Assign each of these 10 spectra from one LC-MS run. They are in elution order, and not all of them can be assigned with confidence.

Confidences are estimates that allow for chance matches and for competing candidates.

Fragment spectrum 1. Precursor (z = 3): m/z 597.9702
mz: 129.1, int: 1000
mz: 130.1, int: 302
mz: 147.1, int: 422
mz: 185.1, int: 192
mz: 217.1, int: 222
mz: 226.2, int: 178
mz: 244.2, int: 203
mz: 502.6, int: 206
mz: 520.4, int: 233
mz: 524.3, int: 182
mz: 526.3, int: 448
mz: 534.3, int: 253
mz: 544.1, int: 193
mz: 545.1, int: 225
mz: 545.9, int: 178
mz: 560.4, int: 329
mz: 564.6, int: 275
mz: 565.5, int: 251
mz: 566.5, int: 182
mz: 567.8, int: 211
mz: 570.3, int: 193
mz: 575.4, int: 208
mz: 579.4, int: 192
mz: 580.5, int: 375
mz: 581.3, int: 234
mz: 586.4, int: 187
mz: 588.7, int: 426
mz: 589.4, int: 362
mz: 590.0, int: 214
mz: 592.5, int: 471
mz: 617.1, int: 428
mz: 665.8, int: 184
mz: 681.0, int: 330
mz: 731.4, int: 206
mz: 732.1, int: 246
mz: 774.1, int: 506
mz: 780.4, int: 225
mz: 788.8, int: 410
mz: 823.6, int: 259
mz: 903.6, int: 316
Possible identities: no confident match

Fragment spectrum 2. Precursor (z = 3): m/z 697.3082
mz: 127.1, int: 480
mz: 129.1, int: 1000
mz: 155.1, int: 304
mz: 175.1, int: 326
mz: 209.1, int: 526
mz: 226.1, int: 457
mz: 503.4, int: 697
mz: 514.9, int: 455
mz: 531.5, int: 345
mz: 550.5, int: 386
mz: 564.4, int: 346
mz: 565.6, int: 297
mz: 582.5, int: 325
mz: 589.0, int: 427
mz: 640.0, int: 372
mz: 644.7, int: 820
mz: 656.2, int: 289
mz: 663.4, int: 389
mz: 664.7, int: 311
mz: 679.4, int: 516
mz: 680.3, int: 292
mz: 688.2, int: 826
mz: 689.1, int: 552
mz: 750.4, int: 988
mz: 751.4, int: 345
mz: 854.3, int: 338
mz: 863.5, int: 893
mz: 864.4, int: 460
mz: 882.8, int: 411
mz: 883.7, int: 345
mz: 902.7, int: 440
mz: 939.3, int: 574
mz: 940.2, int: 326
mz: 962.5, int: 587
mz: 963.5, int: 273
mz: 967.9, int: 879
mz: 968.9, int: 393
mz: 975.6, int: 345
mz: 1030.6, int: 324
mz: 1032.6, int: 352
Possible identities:
  AHGC[Carbamidomethyl]EDKDDVVLSC[Carbamidomethyl]PSGSR isolated at M+1 (prob. 0.99)
Monoisotopic mass: 2087.9001 Da | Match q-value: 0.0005 | Protein's organism: Exaiptasia diaphana
Assigned peaks:
mz: 127.1, int: 480 ?
mz: 129.1, int: 1000 ?
mz: 155.1, int: 304 ?
mz: 175.1, int: 326 y1
mz: 209.1, int: 526 b2
mz: 226.1, int: 457 ?
mz: 503.4, int: 697 y5
mz: 514.9, int: 455 b9++
mz: 531.5, int: 345 y10++
mz: 550.5, int: 386 ?
mz: 564.4, int: 346 b10++
mz: 565.6, int: 297 ?
mz: 582.5, int: 325 ?
mz: 589.0, int: 427 y11++
mz: 640.0, int: 372 ?
mz: 644.7, int: 820 ?
mz: 656.2, int: 289 ?
mz: 663.4, int: 389 y6
mz: 664.7, int: 311 ?
mz: 679.4, int: 516 ?
mz: 680.3, int: 292 ?
mz: 688.2, int: 826 ?
mz: 689.1, int: 552 ?
mz: 750.4, int: 988 y7
mz: 751.4, int: 345 y7 iso1
mz: 854.3, int: 338 ?
mz: 863.5, int: 893 y8
mz: 864.4, int: 460 y8 iso1
mz: 882.8, int: 411 ?
mz: 883.7, int: 345 ?
mz: 902.7, int: 440 ?
mz: 939.3, int: 574 ?
mz: 940.2, int: 326 ?
mz: 962.5, int: 587 y9
mz: 963.5, int: 273 y9 iso1
mz: 967.9, int: 879 ?
mz: 968.9, int: 393 ?
mz: 975.6, int: 345 ?
mz: 1030.6, int: 324 ?
mz: 1032.6, int: 352 ?

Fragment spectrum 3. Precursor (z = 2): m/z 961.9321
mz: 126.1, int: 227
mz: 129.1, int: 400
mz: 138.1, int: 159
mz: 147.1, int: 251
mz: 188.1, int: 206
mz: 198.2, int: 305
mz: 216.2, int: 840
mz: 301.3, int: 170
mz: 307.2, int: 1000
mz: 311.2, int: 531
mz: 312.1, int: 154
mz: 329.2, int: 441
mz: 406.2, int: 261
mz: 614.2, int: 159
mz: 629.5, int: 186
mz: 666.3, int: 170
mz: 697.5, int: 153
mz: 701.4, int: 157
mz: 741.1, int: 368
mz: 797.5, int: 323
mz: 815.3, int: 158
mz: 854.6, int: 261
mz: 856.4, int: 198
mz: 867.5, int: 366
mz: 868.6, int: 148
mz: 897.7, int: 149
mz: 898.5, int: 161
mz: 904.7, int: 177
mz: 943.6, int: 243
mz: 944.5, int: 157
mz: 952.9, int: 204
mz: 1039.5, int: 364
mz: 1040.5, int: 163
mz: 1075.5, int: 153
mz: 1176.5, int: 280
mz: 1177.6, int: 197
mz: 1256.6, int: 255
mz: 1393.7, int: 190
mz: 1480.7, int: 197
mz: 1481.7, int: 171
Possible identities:
  NTIISGC[Carbamidomethyl]HGDSGGPYVC[Carbamidomethyl]K isolated at M+1 (prob. 0.99)
Monoisotopic mass: 1920.8458 Da | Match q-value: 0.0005
Assigned peaks:
mz: 126.1, int: 227 ?
mz: 129.1, int: 400 y1-H2O
mz: 138.1, int: 159 ?
mz: 147.1, int: 251 y1
mz: 188.1, int: 206 a2
mz: 198.2, int: 305 b2-H2O
mz: 216.2, int: 840 b2
mz: 301.3, int: 170 a3
mz: 307.2, int: 1000 y2
mz: 311.2, int: 531 b3-H2O
mz: 312.1, int: 154 ?
mz: 329.2, int: 441 b3
mz: 406.2, int: 261 y3
mz: 614.2, int: 159 ?
mz: 629.5, int: 186 ?
mz: 666.3, int: 170 y5
mz: 697.5, int: 153 y13++
mz: 701.4, int: 157 ?
mz: 741.1, int: 368 y14++
mz: 797.5, int: 323 y15++
mz: 815.3, int: 158 ?
mz: 854.6, int: 261 ?
mz: 856.4, int: 198 ?
mz: 867.5, int: 366 y8
mz: 868.6, int: 148 y8 iso1
mz: 897.7, int: 149 ?
mz: 898.5, int: 161 ?
mz: 904.7, int: 177 y17++
mz: 943.6, int: 243 ?
mz: 944.5, int: 157 ?
mz: 952.9, int: 204 ?
mz: 1039.5, int: 364 y10
mz: 1040.5, int: 163 y10 iso1
mz: 1075.5, int: 153 ?
mz: 1176.5, int: 280 y11
mz: 1177.6, int: 197 y11 iso1
mz: 1256.6, int: 255 b13
mz: 1393.7, int: 190 y13
mz: 1480.7, int: 197 y14
mz: 1481.7, int: 171 y14 iso1

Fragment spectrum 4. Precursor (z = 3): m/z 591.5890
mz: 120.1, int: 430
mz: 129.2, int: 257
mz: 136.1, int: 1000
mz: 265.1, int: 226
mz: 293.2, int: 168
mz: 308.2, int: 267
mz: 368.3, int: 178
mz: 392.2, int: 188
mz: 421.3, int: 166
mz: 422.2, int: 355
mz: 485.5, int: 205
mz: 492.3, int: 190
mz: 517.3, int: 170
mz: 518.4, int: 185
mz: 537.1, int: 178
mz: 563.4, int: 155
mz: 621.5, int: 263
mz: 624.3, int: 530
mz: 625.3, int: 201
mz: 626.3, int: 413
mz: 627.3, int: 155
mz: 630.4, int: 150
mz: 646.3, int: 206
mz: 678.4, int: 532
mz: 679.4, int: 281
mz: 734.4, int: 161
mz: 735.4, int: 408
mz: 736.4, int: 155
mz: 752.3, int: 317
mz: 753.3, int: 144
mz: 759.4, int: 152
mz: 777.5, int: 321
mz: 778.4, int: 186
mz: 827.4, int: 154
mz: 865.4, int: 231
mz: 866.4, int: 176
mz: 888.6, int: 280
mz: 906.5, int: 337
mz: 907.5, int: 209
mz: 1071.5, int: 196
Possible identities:
  FGYYGLDESNPHGC[Carbamidomethyl]R isolated at M+1 (prob. 0.99)
Monoisotopic mass: 1770.7420 Da | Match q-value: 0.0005 | Protein's organism: Exaiptasia diaphana
Assigned peaks:
mz: 120.1, int: 430 imm(F)
mz: 129.2, int: 257 ?
mz: 136.1, int: 1000 imm(Y)
mz: 265.1, int: 226 y4++
mz: 293.2, int: 168 ?
mz: 308.2, int: 267 ?
mz: 368.3, int: 178 b3
mz: 392.2, int: 188 y3
mz: 421.3, int: 166 ?
mz: 422.2, int: 355 ?
mz: 485.5, int: 205 ?
mz: 492.3, int: 190 ?
mz: 517.3, int: 170 ?
mz: 518.4, int: 185 ?
mz: 537.1, int: 178 ?
mz: 563.4, int: 155 ?
mz: 621.5, int: 263 y11++
mz: 624.3, int: 530 ?
mz: 625.3, int: 201 ?
mz: 626.3, int: 413 y5
mz: 627.3, int: 155 y5 iso1
mz: 630.4, int: 150 ?
mz: 646.3, int: 206 ?
mz: 678.4, int: 532 ?
mz: 679.4, int: 281 ?
mz: 734.4, int: 161 ?
mz: 735.4, int: 408 ?
mz: 736.4, int: 155 ?
mz: 752.3, int: 317 ?
mz: 753.3, int: 144 ?
mz: 759.4, int: 152 ?
mz: 777.5, int: 321 ?
mz: 778.4, int: 186 ?
mz: 827.4, int: 154 y7
mz: 865.4, int: 231 ?
mz: 866.4, int: 176 ?
mz: 888.6, int: 280 ?
mz: 906.5, int: 337 ?
mz: 907.5, int: 209 ?
mz: 1071.5, int: 196 y9

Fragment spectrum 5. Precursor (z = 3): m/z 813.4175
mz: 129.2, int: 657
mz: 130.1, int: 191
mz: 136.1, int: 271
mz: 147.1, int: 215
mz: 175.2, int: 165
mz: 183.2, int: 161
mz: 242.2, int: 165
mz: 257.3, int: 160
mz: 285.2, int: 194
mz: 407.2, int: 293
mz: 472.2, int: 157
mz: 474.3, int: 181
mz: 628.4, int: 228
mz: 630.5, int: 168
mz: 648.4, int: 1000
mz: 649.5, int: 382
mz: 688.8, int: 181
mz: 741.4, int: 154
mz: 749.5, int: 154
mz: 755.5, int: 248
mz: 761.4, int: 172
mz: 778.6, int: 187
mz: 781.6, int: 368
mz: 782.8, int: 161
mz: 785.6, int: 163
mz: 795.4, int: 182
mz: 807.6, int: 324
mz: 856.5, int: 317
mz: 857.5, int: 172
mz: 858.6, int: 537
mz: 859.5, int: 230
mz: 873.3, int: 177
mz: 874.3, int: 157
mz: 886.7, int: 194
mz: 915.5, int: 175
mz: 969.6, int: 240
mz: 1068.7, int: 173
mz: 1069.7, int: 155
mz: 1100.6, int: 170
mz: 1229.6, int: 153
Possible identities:
  EPGPHKLDIKYDGEPIPGSPYK isolated at M+1 (prob. 0.90)
Monoisotopic mass: 2436.2325 Da | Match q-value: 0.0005 | Protein's organism: Exaiptasia diaphana
Assigned peaks:
mz: 129.2, int: 657 y1-H2O
mz: 130.1, int: 191 ?
mz: 136.1, int: 271 imm(Y)
mz: 147.1, int: 215 y1
mz: 175.2, int: 165 ?
mz: 183.2, int: 161 ?
mz: 242.2, int: 165 ?
mz: 257.3, int: 160 ?
mz: 285.2, int: 194 ?
mz: 407.2, int: 293 y3
mz: 472.2, int: 157 ?
mz: 474.3, int: 181 ?
mz: 628.4, int: 228 b6-H2O
mz: 630.5, int: 168 ?
mz: 648.4, int: 1000 y6
mz: 649.5, int: 382 y6 iso1
mz: 688.8, int: 181 ?
mz: 741.4, int: 154 b7-H2O
mz: 749.5, int: 154 ?
mz: 755.5, int: 248 ?
mz: 761.4, int: 172 y7
mz: 778.6, int: 187 ?
mz: 781.6, int: 368 b14-H2O++
mz: 782.8, int: 161 ?
mz: 785.6, int: 163 ?
mz: 795.4, int: 182 ?
mz: 807.6, int: 324 ?
mz: 856.5, int: 317 b8-H2O
mz: 857.5, int: 172 ?
mz: 858.6, int: 537 y8
mz: 859.5, int: 230 y8 iso1
mz: 873.3, int: 177 ?
mz: 874.3, int: 157 ?
mz: 886.7, int: 194 ?
mz: 915.5, int: 175 ?
mz: 969.6, int: 240 b9-H2O or y9-H2O
mz: 1068.7, int: 173 y19-H2O++
mz: 1069.7, int: 155 ?
mz: 1100.6, int: 170 ?
mz: 1229.6, int: 153 ?

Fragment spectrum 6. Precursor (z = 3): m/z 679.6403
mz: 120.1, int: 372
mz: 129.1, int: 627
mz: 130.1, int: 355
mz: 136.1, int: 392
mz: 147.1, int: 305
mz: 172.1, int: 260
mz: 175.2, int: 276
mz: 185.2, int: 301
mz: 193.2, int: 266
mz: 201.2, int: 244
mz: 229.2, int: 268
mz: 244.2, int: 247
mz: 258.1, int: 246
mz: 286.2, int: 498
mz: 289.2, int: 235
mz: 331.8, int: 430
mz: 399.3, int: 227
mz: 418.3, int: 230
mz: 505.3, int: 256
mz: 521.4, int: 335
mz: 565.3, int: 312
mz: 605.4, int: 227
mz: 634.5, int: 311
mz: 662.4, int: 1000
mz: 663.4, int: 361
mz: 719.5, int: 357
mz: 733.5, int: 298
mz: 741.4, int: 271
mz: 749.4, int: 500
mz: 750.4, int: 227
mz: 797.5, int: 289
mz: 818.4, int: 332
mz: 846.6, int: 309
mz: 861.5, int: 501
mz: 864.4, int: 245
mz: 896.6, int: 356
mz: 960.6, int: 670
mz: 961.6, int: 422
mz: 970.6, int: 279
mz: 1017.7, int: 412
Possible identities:
  YFH[Carbamidomethyl]VDVNGPSDSPFEGGR (prob. 0.35)
  [Carbamidomethyl]-YFHVDVNGPSDSPFEGGR (prob. 0.35)
  anything else (prob. 0.30)
Assigned peaks for the leading candidate:
mz: 120.1, int: 372 imm(F)
mz: 129.1, int: 627 ?
mz: 130.1, int: 355 ?
mz: 136.1, int: 392 imm(Y)
mz: 147.1, int: 305 ?
mz: 172.1, int: 260 ?
mz: 175.2, int: 276 y1
mz: 185.2, int: 301 ?
mz: 193.2, int: 266 ?
mz: 201.2, int: 244 ?
mz: 229.2, int: 268 ?
mz: 244.2, int: 247 ?
mz: 258.1, int: 246 ?
mz: 286.2, int: 498 ?
mz: 289.2, int: 235 y3
mz: 331.8, int: 430 y6++
mz: 399.3, int: 227 ?
mz: 418.3, int: 230 y4
mz: 505.3, int: 256 b3
mz: 521.4, int: 335 ?
mz: 565.3, int: 312 y5
mz: 605.4, int: 227 ?
mz: 634.5, int: 311 ?
mz: 662.4, int: 1000 y6
mz: 663.4, int: 361 y6 iso1
mz: 719.5, int: 357 b5
mz: 733.5, int: 298 ?
mz: 741.4, int: 271 ?
mz: 749.4, int: 500 y7
mz: 750.4, int: 227 y7 iso1
mz: 797.5, int: 289 ?
mz: 818.4, int: 332 b6
mz: 846.6, int: 309 ?
mz: 861.5, int: 501 ?
mz: 864.4, int: 245 y8
mz: 896.6, int: 356 ?
mz: 960.6, int: 670 ?
mz: 961.6, int: 422 ?
mz: 970.6, int: 279 ?
mz: 1017.7, int: 412 ?

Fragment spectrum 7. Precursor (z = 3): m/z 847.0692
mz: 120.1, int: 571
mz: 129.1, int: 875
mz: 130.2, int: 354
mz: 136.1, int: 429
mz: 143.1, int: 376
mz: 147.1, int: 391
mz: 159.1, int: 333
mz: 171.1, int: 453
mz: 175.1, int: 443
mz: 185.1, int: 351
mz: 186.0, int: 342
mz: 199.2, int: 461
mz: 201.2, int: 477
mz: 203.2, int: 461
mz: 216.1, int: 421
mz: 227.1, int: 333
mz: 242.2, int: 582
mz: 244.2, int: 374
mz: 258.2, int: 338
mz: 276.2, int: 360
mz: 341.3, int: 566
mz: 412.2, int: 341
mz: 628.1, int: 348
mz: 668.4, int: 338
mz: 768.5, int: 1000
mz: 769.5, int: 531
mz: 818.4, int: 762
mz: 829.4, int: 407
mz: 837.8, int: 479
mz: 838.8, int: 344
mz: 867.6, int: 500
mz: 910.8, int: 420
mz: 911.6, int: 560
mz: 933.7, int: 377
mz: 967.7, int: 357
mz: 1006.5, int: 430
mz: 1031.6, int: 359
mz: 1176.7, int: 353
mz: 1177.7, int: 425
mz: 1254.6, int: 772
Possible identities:
  TEDDGSISVSGDQAGADKFQIELR isolated at M+1 (prob. 0.85)
  anything else (prob. 0.15)
Monoisotopic mass: 2537.1882 Da | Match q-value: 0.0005 | Protein's organism: Exaiptasia diaphana
Assigned peaks:
mz: 120.1, int: 571 imm(F)
mz: 129.1, int: 875 ?
mz: 130.2, int: 354 ?
mz: 136.1, int: 429 ?
mz: 143.1, int: 376 ?
mz: 147.1, int: 391 ?
mz: 159.1, int: 333 ?
mz: 171.1, int: 453 ?
mz: 175.1, int: 443 y1
mz: 185.1, int: 351 ?
mz: 186.0, int: 342 ?
mz: 199.2, int: 461 ?
mz: 201.2, int: 477 ?
mz: 203.2, int: 461 a2
mz: 216.1, int: 421 ?
mz: 227.1, int: 333 ?
mz: 242.2, int: 582 ?
mz: 244.2, int: 374 ?
mz: 258.2, int: 338 ?
mz: 276.2, int: 360 ?
mz: 341.3, int: 566 ?
mz: 412.2, int: 341 ?
mz: 628.1, int: 348 ?
mz: 668.4, int: 338 ?
mz: 768.5, int: 1000 ?
mz: 769.5, int: 531 ?
mz: 818.4, int: 762 y15++
mz: 829.4, int: 407 ?
mz: 837.8, int: 479 ?
mz: 838.8, int: 344 ?
mz: 867.6, int: 500 y16++ or b18++
mz: 910.8, int: 420 y17++
mz: 911.6, int: 560 ?
mz: 933.7, int: 377 y7
mz: 967.7, int: 357 y18++
mz: 1006.5, int: 430 ?
mz: 1031.6, int: 359 ?
mz: 1176.7, int: 353 y10
mz: 1177.7, int: 425 ?
mz: 1254.6, int: 772 ?

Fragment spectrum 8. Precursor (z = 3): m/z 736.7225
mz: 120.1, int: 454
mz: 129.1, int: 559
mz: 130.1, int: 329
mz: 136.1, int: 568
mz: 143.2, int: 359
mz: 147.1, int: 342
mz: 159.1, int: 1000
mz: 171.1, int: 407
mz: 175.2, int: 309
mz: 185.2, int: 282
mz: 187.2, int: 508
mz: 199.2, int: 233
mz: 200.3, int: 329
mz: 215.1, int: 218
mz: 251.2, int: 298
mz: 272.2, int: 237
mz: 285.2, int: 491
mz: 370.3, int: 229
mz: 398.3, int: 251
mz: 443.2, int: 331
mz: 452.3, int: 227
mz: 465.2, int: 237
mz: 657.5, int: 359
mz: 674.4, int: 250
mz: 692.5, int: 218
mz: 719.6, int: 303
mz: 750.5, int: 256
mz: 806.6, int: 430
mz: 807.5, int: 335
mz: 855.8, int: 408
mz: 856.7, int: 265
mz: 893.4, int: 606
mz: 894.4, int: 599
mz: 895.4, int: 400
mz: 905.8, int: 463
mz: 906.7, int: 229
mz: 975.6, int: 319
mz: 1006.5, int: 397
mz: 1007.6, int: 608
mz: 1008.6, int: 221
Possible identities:
  GLNLVVLDC[Carbamidomethyl]DTVNHPTQLAK isolated at M+1 (prob. 0.90)
Monoisotopic mass: 2206.1416 Da | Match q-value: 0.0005
Assigned peaks:
mz: 120.1, int: 454 ?
mz: 129.1, int: 559 y1-H2O
mz: 130.1, int: 329 ?
mz: 136.1, int: 568 ?
mz: 143.2, int: 359 a2
mz: 147.1, int: 342 y1
mz: 159.1, int: 1000 ?
mz: 171.1, int: 407 b2
mz: 175.2, int: 309 ?
mz: 185.2, int: 282 ?
mz: 187.2, int: 508 ?
mz: 199.2, int: 233 ?
mz: 200.3, int: 329 ?
mz: 215.1, int: 218 ?
mz: 251.2, int: 298 ?
mz: 272.2, int: 237 ?
mz: 285.2, int: 491 b3
mz: 370.3, int: 229 y10+++ or a4
mz: 398.3, int: 251 b4
mz: 443.2, int: 331 ?
mz: 452.3, int: 227 ?
mz: 465.2, int: 237 ?
mz: 657.5, int: 359 y6
mz: 674.4, int: 250 ?
mz: 692.5, int: 218 y12++
mz: 719.6, int: 303 ?
mz: 750.5, int: 256 ?
mz: 806.6, int: 430 y14++
mz: 807.5, int: 335 ?
mz: 855.8, int: 408 y15++
mz: 856.7, int: 265 ?
mz: 893.4, int: 606 ?
mz: 894.4, int: 599 ?
mz: 895.4, int: 400 ?
mz: 905.8, int: 463 y16++
mz: 906.7, int: 229 ?
mz: 975.6, int: 319 ?
mz: 1006.5, int: 397 ?
mz: 1007.6, int: 608 y9
mz: 1008.6, int: 221 y9 iso1

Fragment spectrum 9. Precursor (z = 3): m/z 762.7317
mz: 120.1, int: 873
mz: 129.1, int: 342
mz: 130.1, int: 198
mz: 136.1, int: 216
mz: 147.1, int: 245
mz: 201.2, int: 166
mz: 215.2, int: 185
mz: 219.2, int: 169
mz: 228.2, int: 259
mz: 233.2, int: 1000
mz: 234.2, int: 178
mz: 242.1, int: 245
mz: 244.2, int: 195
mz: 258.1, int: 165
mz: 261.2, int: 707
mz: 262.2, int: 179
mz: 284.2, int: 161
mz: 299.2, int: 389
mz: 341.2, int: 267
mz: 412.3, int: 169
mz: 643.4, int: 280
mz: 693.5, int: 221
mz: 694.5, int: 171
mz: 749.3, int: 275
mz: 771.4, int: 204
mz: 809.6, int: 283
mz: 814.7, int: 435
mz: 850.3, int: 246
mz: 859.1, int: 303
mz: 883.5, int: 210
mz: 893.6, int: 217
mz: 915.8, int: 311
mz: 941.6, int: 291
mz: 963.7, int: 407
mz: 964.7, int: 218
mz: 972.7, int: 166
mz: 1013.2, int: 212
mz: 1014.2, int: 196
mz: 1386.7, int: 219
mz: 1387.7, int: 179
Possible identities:
  IFVGGLALQTDNDGLKGYFEK isolated at M+1 (prob. 0.90)
Monoisotopic mass: 2284.1739 Da | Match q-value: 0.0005 | Protein's organism: Exaiptasia diaphana
Assigned peaks:
mz: 120.1, int: 873 imm(F)
mz: 129.1, int: 342 y1-H2O
mz: 130.1, int: 198 ?
mz: 136.1, int: 216 imm(Y)
mz: 147.1, int: 245 y1
mz: 201.2, int: 166 ?
mz: 215.2, int: 185 ?
mz: 219.2, int: 169 ?
mz: 228.2, int: 259 ?
mz: 233.2, int: 1000 a2
mz: 234.2, int: 178 ?
mz: 242.1, int: 245 ?
mz: 244.2, int: 195 b2-NH3
mz: 258.1, int: 165 ?
mz: 261.2, int: 707 b2
mz: 262.2, int: 179 ?
mz: 284.2, int: 161 ?
mz: 299.2, int: 389 ?
mz: 341.2, int: 267 ?
mz: 412.3, int: 169 ?
mz: 643.4, int: 280 y5
mz: 693.5, int: 221 ?
mz: 694.5, int: 171 ?
mz: 749.3, int: 275 ?
mz: 771.4, int: 204 y6
mz: 809.6, int: 283 ?
mz: 814.7, int: 435 y14++
mz: 850.3, int: 246 y15++
mz: 859.1, int: 303 ?
mz: 883.5, int: 210 ?
mz: 893.6, int: 217 ?
mz: 915.8, int: 311 ?
mz: 941.6, int: 291 y8
mz: 963.7, int: 407 y18++
mz: 964.7, int: 218 ?
mz: 972.7, int: 166 ?
mz: 1013.2, int: 212 y19++
mz: 1014.2, int: 196 ?
mz: 1386.7, int: 219 y12
mz: 1387.7, int: 179 y12 iso1

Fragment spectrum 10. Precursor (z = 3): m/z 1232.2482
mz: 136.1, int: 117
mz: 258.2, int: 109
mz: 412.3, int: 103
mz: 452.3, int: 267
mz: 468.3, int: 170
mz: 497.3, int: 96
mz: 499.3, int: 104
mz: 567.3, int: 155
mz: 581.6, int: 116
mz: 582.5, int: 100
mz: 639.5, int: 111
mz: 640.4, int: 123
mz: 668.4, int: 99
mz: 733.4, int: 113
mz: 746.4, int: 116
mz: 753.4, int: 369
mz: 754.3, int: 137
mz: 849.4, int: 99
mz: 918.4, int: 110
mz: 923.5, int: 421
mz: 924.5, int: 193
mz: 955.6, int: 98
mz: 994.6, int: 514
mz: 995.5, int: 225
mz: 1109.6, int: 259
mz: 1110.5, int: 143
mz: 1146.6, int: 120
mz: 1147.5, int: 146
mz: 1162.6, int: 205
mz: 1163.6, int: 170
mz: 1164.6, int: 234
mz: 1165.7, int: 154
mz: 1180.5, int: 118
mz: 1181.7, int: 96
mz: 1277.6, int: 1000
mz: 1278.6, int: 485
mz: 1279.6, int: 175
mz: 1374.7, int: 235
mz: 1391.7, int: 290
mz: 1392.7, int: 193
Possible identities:
  LQQEYADSQTPVGVDLSTGEALNPADAGIWDNYR isolated at M+1 (prob. 0.90)
Monoisotopic mass: 3692.7231 Da | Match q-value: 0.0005 | Protein's organism: Exaiptasia diaphana
Assigned peaks:
mz: 136.1, int: 117 imm(Y)
mz: 258.2, int: 109 ?
mz: 412.3, int: 103 ?
mz: 452.3, int: 267 y3
mz: 468.3, int: 170 b8++
mz: 497.3, int: 96 ?
mz: 499.3, int: 104 b4
mz: 567.3, int: 155 y4
mz: 581.6, int: 116 ?
mz: 582.5, int: 100 ?
mz: 639.5, int: 111 y11++
mz: 640.4, int: 123 ?
mz: 668.4, int: 99 ?
mz: 733.4, int: 113 b6
mz: 746.4, int: 116 ?
mz: 753.4, int: 369 y5
mz: 754.3, int: 137 y5 iso1
mz: 849.4, int: 99 y6-NH3
mz: 918.4, int: 110 b8-NH3
mz: 923.5, int: 421 y7
mz: 924.5, int: 193 y7 iso1
mz: 955.6, int: 98 ?
mz: 994.6, int: 514 y8
mz: 995.5, int: 225 ?
mz: 1109.6, int: 259 y9
mz: 1110.5, int: 143 y9 iso1
mz: 1146.6, int: 120 b10-H2O
mz: 1147.5, int: 146 b10-NH3
mz: 1162.6, int: 205 y10-H2O
mz: 1163.6, int: 170 ?
mz: 1164.6, int: 234 b10
mz: 1165.7, int: 154 b10 iso1
mz: 1180.5, int: 118 y10
mz: 1181.7, int: 96 ?
mz: 1277.6, int: 1000 y11
mz: 1278.6, int: 485 y11 iso1
mz: 1279.6, int: 175 ?
mz: 1374.7, int: 235 y12-NH3
mz: 1391.7, int: 290 y12
mz: 1392.7, int: 193 y12 iso1

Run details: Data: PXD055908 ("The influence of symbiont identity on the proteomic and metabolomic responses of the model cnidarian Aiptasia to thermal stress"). Sampled organism(s): Exaiptasia diaphana. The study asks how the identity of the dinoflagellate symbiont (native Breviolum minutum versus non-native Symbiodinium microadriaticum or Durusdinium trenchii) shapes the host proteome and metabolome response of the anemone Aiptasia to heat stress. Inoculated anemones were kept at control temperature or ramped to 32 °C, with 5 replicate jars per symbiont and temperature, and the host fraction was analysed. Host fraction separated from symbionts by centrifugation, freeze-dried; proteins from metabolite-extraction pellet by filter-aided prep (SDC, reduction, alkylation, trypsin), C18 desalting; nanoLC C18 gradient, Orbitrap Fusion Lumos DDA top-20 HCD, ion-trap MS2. Recorded for this sample: material: host tissue fraction (symbionts removed). Protease: trypsin. Tandem mass spectra were obtained on Orbitrap Fusion Lumos by means of HCD fragmentation. Fragment m/z values are accurate only to about 0.5.